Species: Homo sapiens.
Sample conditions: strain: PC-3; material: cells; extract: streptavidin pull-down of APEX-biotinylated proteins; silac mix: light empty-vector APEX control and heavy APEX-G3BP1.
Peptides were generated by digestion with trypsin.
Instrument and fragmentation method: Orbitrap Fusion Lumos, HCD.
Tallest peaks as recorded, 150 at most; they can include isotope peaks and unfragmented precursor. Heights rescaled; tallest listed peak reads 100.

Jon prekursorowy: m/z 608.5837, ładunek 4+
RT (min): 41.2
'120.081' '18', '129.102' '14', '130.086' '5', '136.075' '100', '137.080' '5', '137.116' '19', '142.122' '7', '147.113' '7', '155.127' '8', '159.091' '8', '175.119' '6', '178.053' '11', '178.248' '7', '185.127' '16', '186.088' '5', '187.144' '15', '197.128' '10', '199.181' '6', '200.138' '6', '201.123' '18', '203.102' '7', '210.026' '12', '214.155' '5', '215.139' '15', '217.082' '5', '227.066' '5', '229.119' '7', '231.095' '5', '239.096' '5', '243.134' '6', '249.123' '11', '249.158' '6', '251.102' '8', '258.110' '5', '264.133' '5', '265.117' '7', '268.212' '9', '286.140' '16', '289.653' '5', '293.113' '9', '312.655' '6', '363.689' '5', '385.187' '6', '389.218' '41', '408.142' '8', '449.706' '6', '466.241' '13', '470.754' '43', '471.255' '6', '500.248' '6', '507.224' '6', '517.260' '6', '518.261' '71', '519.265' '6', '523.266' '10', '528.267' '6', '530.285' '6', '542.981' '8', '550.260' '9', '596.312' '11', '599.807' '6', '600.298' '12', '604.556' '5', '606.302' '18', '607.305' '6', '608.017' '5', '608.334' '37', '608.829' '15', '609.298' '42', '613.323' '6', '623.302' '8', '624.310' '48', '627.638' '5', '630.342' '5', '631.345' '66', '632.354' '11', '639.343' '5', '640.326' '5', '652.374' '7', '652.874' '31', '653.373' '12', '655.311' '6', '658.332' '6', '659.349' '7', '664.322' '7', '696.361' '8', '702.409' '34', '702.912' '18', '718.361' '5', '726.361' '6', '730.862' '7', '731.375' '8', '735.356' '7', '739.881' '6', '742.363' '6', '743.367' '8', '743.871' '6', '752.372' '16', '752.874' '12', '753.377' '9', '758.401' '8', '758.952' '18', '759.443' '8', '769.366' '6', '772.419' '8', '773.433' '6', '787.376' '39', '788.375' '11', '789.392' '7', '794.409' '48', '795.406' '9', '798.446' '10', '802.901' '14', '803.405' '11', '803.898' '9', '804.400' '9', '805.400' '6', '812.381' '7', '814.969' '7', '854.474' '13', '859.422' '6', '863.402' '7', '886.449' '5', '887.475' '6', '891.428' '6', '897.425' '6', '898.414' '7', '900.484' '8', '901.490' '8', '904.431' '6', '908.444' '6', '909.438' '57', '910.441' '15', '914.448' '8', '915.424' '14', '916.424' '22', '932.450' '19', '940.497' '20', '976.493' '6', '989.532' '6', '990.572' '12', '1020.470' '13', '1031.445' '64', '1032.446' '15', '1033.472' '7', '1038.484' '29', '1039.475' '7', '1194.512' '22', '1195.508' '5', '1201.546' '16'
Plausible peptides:
#1 YK(+8)QETEQLVSNLK(+8)EENTLLK(+8) (highly likely)
Modified residues: a heavy SILAC label on K2, a heavy SILAC label on K13 and a heavy SILAC label on K20
Elemental formula: C87[13C]18H175N21[15N]6O37
Monoisotopic mass: 2430.3068 Da
Mass error: -0.5 ppm
Intensity explained: 20%
Backbone bonds with an ion: 9 of 19
Neutral mass: 2430.306 Da
Stretches of unproven order: Y1-T5, S10-L12, E14-L18
Peak labels: 136.075 [immonium Y] | 137.080 [immonium Y 13C] | 137.116 [y1-H2O] | 155.127 [y1] | 268.212 [y2] | 385.187 [b6-H2O 2+] | 449.706 [b7-NH3 2+] | 640.326 [b5-H2O] | 652.874 [y11 2+] | 653.373 [y11 2+ 13C] | 658.332 [b5] | 702.409 [y12 2+] | 702.912 [y12 2+ 13C] | 758.952 [y13 2+] | 769.366 [b6-H2O] | 787.376 [b6] | 788.375 [b6 13C] | 854.474 [y7] | 897.425 [b7-H2O] | 898.414 [b7-NH3] | 915.424 [b7] | 990.572 [y8]